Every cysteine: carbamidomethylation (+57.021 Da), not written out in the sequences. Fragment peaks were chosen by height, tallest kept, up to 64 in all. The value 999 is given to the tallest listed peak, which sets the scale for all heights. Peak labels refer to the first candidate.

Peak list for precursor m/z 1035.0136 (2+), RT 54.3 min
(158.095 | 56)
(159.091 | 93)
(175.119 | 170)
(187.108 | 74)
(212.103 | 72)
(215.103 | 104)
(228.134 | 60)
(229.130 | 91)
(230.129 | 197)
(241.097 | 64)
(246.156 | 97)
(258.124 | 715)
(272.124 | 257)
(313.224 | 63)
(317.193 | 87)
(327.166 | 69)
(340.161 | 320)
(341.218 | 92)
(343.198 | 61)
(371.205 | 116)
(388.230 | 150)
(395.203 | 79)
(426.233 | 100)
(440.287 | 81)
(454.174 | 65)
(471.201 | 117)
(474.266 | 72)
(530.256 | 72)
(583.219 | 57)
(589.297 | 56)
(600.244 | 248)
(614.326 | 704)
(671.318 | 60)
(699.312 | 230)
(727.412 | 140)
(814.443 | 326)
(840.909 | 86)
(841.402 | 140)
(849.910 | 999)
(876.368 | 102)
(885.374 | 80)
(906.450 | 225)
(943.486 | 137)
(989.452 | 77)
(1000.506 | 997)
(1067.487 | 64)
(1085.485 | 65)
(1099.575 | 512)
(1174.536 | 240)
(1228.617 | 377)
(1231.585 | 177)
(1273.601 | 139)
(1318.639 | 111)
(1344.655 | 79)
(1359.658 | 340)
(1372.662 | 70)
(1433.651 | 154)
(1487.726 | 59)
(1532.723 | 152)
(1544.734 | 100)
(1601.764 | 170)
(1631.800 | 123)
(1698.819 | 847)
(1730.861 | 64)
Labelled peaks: 849.910 y17++, 1000.506 y10+, 1698.819 y17+, 258.124 b2+, 614.326 y6+, 1099.575 y11+, 1228.617 y12+, 1359.658 y13+, 814.443 y8+, 340.161 int PGGQ, 272.124 int EAA, 600.244 int PGGQME, 906.450 y18++, 230.129 a2+, 175.119 y1+, 1601.764 y16+, 388.230 y4+, 727.412 y7+, 841.402 b8+, 943.486 y9+, 471.201 int PGGQM, 371.205 b3+, 1544.734 y15+, 246.156 y2+, 159.091 W immonium, 229.130 y2-NH3+, 317.193 y3+, 840.909 y17-H2O++, 212.103 int PGG, 1487.726 y14+, 158.095 y1-NH3+
Best candidate: WALPGGQMEVGESLPEAAAR (near certain)
Elemental formula: C90H141N25O29S; Intensity explained: 74%; Protein: MutT-like protein (FRAAL4301, Q0RHT0); Location: 44-63; Taxon: Frankia alni; Precursor neutral mass: 2068.013 Da

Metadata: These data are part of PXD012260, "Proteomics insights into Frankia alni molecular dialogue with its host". The analysed material came from Frankia alni ACN14a. Conditions of this sample: strain: ACN14a. Protease used: trypsin. MS/MS acquired on Q Exactive.